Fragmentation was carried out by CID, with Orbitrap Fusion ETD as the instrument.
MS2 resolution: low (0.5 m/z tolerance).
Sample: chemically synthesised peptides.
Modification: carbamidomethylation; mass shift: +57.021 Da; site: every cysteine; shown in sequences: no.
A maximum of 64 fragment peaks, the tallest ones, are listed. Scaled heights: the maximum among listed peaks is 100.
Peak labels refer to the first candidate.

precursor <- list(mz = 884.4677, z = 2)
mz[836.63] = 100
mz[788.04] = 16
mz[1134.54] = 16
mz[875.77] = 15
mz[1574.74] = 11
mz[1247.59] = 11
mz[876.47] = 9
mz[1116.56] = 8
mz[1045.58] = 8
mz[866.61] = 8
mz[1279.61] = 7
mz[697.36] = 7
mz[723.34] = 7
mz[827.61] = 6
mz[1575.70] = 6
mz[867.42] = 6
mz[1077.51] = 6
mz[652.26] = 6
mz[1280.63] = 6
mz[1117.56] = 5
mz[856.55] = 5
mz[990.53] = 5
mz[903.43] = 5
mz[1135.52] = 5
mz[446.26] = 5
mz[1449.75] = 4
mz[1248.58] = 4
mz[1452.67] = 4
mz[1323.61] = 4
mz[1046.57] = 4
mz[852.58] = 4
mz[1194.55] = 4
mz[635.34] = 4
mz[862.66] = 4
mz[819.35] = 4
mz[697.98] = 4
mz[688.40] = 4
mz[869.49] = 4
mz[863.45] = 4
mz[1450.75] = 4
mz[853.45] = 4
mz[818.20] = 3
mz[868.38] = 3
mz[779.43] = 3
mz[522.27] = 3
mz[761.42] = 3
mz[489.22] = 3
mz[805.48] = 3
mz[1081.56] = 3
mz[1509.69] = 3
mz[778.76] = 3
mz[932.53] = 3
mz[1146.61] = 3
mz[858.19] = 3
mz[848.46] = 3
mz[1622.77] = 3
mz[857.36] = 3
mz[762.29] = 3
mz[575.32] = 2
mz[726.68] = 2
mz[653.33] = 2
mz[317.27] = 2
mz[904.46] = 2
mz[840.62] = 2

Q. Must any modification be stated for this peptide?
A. The answer is no.

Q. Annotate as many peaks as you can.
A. 489.22 = y_5, 652.26 = y_6 +Y, 723.34 = y_7 +A, 836.63 = y_8 +L, 932.53 = b_9, 1045.58 = b_10 +L, 1116.56 = b_11 +A, 1279.61 = b_12 +Y, 1449.75 = b_14 +GI, 635.34 = y_6-NH3, 875.77 = parent-H2O++, 653.33 = y_6 isotope, 1046.57 = b_10 isotope, 1117.56 = b_11 isotope, 1280.63 = b_12 isotope, 1450.75 = b_14 isotope

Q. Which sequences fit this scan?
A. LIHEPSAALLAYGIGQD
Certainty: 99%
Runners-up: none in contention

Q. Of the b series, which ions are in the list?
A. b9, b10, b11, b12 and b14.

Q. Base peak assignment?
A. At m/z 836.63 the ion is y_8, which denotes the last 8 residues (LAYGIGQD), charge 1+.

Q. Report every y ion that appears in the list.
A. y5, y6, y7 and y8.

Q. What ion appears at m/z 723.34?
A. m/z 723.34, ion y_7, the last 7 residues (AYGIGQD), charge 1+.